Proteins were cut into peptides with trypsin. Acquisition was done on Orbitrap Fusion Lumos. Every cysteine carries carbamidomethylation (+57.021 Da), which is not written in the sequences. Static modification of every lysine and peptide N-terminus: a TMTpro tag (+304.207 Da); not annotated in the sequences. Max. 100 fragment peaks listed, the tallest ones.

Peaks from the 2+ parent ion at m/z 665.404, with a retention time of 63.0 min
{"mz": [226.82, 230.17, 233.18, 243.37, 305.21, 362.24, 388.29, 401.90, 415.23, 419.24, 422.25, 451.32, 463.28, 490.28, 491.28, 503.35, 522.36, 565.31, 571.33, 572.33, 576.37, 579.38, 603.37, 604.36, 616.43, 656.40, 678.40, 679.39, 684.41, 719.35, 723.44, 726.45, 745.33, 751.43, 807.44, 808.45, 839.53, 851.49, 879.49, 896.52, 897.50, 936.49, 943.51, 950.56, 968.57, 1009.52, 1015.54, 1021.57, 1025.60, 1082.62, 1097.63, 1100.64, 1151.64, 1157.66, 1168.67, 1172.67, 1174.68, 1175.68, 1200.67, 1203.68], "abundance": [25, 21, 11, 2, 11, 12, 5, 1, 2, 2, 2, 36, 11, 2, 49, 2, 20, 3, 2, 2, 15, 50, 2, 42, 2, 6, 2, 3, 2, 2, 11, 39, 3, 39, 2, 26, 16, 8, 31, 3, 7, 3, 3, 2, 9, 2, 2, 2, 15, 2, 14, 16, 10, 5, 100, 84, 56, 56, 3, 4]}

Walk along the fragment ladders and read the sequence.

Precursor m/z 665.404 at 2+ works out to 1328.793 Da neutral mass.

Here is the y series, read from the C-terminus and starting from water plus a proton (19.018):
y1 451.32: +432.30 = K(+304.21)
y2 522.36: +71.04 = A
y3 579.38: +57.02 = G
y4 726.45: +147.07 = F
y5 839.53: +113.08 = L/I
y6 968.57: +129.04 = E
Difference between MH+ and the last y ion: 361.23 = G with the terminal +304.21

The b ions, taken from the N-terminus, build up from a proton (1.007):
b1 362.24: +361.23 = G with the terminal +304.21
b2 491.28: +129.04 = E
b3 604.36: +113.08 = L/I
b4 751.43: +147.07 = F
b5 808.45: +57.02 = G
b6 879.49: +71.04 = A
Spacing between the final b ion and MH+ minus water: 432.30 = K(+304.21)

GELFGAK matches; calculated mass 1328.795 Da. The mass differences alone cannot distinguish L from I.

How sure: 99%
Fragment matches: y1 at 451.32, y2 at 522.36, y3 at 579.38, y4 at 726.45, y5 at 839.53, y6 at 968.57, b1 at 362.24, b2 at 491.28, b3 at 604.36, b4 at 751.43, b5 at 808.45, b6 at 879.49, y6-H2O at 950.56, a2 at 463.28, a3 at 576.37, a4 at 723.44, a6 at 851.49, prec-H2O++ at 656.40, whole tag at 305.21